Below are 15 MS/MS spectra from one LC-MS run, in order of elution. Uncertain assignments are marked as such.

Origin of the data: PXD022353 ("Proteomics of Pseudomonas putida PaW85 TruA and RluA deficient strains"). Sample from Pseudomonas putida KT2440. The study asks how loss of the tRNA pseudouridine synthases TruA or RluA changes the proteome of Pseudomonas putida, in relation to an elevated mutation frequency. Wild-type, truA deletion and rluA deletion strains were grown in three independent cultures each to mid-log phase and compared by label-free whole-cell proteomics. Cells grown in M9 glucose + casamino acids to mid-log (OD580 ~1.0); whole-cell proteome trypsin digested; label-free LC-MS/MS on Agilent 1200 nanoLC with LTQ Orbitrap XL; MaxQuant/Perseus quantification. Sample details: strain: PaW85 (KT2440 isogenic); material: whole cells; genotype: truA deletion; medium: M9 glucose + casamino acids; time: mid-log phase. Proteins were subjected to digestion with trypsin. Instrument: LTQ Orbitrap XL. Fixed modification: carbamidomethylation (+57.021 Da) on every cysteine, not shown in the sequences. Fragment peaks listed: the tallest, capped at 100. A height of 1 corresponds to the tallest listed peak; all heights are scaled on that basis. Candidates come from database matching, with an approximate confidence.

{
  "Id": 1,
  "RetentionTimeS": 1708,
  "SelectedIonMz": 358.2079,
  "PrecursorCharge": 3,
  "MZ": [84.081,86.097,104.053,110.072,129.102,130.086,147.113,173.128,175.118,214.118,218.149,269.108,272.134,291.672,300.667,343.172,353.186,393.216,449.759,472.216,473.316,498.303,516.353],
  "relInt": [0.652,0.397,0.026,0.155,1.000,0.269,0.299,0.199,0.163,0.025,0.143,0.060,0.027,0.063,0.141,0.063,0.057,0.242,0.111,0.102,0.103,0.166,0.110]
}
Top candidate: RDAEKGGVLK
Estimated confidence: probable, 90%
Could also be: -
Modified residues: none; Molecular formula: C45H81N15O15; Stretches of unproven order: R1-D2, G6-L9
Marked peaks: 129.10 [y1-H2O] | 84.08 [Imm-K-NH3] | 86.10 [Imm-L/I] | 147.11 [y1] | 130.09 [y1-NH3] | 449.76 [y9-H2O^2+] | 473.32 [y5] | 472.22 [b4] | 343.17 [b3] | 272.13 [b2] | 214.12 [int(GGV)]

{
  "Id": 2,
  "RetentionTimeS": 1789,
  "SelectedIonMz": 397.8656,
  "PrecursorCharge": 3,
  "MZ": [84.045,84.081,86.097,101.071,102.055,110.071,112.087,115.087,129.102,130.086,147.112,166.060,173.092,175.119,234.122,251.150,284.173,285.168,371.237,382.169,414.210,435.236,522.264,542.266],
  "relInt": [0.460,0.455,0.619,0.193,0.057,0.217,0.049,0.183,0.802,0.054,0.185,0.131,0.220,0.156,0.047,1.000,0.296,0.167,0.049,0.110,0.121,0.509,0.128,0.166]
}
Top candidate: RQEQQSPYR
Estimated confidence: probable, 95%
Could also be: -
Modified residues: none; Molecular formula: C49H78N18O17; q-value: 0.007; Stretches of unproven order: R1-Q2, P7-Y8
Marked peaks: 435.24 [y3] | 84.05 [Imm-E-H2O] | 101.07 [Imm-Q] | 285.17 [b2] | 542.27 [b4] | 175.12 [y1] | 522.26 [y4] | 414.21 [b3] | 102.06 [Imm-E] | 112.09 [Imm-R-NH3]

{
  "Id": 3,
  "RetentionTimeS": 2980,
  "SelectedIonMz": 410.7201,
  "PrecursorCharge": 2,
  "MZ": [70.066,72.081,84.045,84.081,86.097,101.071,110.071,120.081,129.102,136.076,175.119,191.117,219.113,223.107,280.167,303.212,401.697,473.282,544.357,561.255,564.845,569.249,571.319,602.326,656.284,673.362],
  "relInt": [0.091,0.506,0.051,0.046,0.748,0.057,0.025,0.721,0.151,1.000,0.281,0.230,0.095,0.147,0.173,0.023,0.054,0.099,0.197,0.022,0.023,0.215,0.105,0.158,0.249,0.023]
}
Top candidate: FAEAAGVR
Estimated confidence: likely, 75%
Could also be: something else [unlikely, 25%]
Marked peaks: 120.08 [Imm-F] | 72.08 [Imm-V] | 175.12 [y1] | 191.12 [a2] | 602.33 [y6] | 473.28 [y5] | 219.11 [b2] | 84.05 [Imm-E-H2O] | 673.36 [y7]

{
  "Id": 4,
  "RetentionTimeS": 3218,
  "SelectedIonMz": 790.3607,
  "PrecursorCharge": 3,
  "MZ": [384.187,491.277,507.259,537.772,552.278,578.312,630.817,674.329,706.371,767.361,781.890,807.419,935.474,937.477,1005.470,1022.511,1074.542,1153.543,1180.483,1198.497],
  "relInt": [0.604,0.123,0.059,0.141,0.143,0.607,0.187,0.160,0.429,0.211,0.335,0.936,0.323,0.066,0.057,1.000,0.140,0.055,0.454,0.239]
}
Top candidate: unassigned

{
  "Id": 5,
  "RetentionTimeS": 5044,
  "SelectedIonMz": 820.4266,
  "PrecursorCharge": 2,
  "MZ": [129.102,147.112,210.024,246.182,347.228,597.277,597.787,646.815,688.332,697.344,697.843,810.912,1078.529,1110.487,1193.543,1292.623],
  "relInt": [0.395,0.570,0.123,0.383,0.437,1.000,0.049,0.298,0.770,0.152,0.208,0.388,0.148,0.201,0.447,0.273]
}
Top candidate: unassigned

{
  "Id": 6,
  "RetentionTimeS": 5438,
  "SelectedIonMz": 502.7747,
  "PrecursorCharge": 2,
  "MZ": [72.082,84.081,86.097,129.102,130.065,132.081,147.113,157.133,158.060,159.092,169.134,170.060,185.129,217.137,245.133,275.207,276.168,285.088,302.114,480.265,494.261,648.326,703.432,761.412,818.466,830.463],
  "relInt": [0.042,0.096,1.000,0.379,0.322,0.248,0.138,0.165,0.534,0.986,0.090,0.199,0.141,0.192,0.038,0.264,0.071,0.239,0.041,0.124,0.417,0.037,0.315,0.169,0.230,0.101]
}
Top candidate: WDSLLDKK
Estimated confidence: probable, 85%
Could also be: something else [unlikely, 15%]
Modified residues: none; Molecular formula: C46H73N11O14; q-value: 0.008; Stretches of unproven order: S3-D6
Marked peaks: 86.10 [Imm-L/I] | 159.09 [Imm-W] | 494.26 [p-NH3^2+] | 129.10 [y1-H2O] | 703.43 [y6] | 275.21 [y2] | 818.47 [y7] | 147.11 [y1] | 84.08 [Imm-K-NH3] | 302.11 [b2]

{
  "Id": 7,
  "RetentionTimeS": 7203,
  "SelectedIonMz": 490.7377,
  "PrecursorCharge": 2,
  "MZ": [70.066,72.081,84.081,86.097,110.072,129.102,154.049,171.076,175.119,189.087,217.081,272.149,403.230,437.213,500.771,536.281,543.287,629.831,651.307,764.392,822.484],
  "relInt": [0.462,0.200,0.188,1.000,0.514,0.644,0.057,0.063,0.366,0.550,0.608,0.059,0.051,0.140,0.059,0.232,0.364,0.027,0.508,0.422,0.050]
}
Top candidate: SEIDVFDR
Estimated confidence: probable, 95%
Could also be: -
Modified residues: none; Molecular formula: C42H65N11O16; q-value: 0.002; Stretches of unproven order: S1-E2, F6-D7
Marked peaks: 86.10 [Imm-L/I] | 217.08 [b2] | 189.09 [a2] | 651.31 [y5] | 764.39 [y6] | 175.12 [y1] | 536.28 [y4] | 72.08 [Imm-V] | 437.21 [y3]

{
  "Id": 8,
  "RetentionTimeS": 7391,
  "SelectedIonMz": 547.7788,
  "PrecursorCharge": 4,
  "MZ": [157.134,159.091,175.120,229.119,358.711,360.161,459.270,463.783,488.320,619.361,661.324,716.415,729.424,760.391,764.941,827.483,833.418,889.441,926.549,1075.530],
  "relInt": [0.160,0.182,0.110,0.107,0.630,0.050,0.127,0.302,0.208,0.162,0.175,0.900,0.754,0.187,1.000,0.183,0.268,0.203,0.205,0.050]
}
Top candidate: GGTAVHPALATHWEVSDNGLR
Estimated confidence: probable, 90%
Could also be: -
Modified residues: none; Molecular formula: C95H146N30O30; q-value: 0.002; Stretches of unproven order: G1-H6, P7-H12, S16-D17, N18-L20
Marked peaks: 833.42 [y15^2+] | 889.44 [y8] | 760.39 [y7] | 159.09 [Imm-W] | 661.32 [y6] | 459.27 [y4] | 175.12 [y1] | 1075.53 [y9]

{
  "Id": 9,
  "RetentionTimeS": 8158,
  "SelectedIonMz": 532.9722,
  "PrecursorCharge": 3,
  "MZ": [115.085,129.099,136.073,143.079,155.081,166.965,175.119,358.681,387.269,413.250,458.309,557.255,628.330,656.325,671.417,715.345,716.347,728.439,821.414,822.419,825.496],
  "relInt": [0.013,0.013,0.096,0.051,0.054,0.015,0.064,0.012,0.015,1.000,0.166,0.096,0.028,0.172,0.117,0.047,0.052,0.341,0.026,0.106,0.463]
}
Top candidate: unassigned

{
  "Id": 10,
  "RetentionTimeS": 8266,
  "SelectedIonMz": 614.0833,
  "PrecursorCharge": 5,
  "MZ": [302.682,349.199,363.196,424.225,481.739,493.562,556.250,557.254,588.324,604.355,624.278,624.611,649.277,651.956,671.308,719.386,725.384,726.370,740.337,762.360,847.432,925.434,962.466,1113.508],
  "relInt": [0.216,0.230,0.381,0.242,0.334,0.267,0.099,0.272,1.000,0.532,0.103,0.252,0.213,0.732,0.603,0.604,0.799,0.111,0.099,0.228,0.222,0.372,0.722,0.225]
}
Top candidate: KAGFVTHPMDMEHMGFGTMNGADGRPFK
Estimated confidence: possible, 60%
Could also be: something else [possible, 40%]
Marked peaks: 719.39 [y6] | 604.36 [b6] | 557.25 [b15^3+] | 424.23 [y8^2+] | 847.43 [y8] | 302.68 [b6^2+]

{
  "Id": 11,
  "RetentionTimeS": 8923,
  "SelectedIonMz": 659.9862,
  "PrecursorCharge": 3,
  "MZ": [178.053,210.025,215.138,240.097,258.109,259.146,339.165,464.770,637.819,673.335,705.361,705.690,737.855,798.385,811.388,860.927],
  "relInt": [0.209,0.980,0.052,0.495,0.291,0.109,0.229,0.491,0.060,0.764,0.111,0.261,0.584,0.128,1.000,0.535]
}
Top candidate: EQVFEACADGLRELQGR
Estimated confidence: probable, 90%
Could also be: -
Modified residues: only the fixed ones; Molecular formula: C82H132N26O29S; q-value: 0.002; Stretches of unproven order: E1-Q2, C7-D9, G10-R17
Marked peaks: 811.39 [y14^2+] | 673.34 [y12^2+] | 737.86 [y13^2+] | 860.93 [y15^2+] | 240.10 [b2-H2O] | 464.77 [y8^2+] | 258.11 [b2] | 339.17 [b3-H2O] | 637.82 [y11^2+]

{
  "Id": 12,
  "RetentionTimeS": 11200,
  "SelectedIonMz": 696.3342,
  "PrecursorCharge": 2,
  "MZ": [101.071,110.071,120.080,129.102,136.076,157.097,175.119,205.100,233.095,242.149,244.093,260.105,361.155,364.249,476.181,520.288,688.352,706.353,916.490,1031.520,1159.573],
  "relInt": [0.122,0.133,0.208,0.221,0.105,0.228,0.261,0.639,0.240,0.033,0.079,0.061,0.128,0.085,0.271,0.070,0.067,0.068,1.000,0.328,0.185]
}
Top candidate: none found

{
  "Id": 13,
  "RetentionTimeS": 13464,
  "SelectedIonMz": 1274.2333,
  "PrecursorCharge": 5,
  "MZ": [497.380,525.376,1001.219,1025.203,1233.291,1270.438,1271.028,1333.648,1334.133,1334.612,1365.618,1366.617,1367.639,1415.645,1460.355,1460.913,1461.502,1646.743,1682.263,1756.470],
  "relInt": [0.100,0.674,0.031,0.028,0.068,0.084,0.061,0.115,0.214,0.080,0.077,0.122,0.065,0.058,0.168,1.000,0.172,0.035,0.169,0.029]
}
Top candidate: no reliable match

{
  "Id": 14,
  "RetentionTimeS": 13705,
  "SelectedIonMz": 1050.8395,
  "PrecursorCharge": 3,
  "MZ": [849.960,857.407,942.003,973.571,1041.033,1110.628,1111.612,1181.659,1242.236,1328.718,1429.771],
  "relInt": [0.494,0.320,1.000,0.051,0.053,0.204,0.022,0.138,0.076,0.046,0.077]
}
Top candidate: no reliable match

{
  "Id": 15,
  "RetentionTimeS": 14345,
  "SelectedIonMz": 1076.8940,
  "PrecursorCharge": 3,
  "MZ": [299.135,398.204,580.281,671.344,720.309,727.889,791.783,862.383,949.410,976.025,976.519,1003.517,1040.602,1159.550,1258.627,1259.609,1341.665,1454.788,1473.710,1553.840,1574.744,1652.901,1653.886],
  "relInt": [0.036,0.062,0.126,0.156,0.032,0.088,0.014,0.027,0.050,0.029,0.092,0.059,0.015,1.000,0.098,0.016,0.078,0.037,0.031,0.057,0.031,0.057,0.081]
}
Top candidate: AKELMLHNGFSIIEIAALCNLTRSHFSR
Estimated confidence: unlikely, 30%
Could also be: something else [likely, 70%]
Marked peaks: 671.34 [b12^2+] | 976.52 [b18^2+] | 727.89 [b13^2+] | 1454.79 [b13] | 1259.61 [y10-H2O]